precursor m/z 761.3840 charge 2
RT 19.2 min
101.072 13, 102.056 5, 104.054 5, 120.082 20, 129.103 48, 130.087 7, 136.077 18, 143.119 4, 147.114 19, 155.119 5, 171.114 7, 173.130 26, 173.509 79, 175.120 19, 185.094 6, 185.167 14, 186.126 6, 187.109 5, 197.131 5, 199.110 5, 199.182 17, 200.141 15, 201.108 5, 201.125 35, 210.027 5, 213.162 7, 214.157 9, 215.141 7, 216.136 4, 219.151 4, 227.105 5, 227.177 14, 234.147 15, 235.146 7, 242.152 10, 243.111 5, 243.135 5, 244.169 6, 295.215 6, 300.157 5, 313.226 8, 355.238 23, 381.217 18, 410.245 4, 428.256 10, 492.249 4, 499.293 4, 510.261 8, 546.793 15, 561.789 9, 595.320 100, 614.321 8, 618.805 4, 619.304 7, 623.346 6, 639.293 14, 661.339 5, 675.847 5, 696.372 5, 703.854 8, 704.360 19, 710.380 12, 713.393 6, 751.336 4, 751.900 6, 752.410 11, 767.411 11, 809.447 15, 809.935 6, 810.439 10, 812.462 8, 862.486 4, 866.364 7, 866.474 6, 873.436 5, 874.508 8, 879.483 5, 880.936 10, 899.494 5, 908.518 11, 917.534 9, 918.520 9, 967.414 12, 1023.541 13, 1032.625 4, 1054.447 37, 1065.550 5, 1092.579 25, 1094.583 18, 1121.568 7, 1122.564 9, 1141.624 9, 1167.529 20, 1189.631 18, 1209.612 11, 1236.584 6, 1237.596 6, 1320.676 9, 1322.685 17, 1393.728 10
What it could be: {"LLQISTDCDSDALK": "99%"}
Chemical formula: C63H108N16O25S | Explained intensity: 21% | Cleavages seen: 7 of 13
Peak annotations: [(101.072, "Imm-Q"), (129.103, "y1-H2O"), (130.087, "y1-NH3"), (147.114, "y1"), (199.182, "a2"), (227.177, "b2"), (313.226, "y3-H2O"), (355.238, "b3"), (428.256, "y4-H2O"), (639.293, "y12-H2O 2+"), (751.336, "y7"), (866.364, "y8"), (967.414, "y9"), (1054.447, "y10"), (1167.529, "y11")]

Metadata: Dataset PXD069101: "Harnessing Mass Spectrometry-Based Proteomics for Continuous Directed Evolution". The sample comes from Saccharomyces cerevisiae. The proteins had been digested by trypsin. Dissociation method: HCD.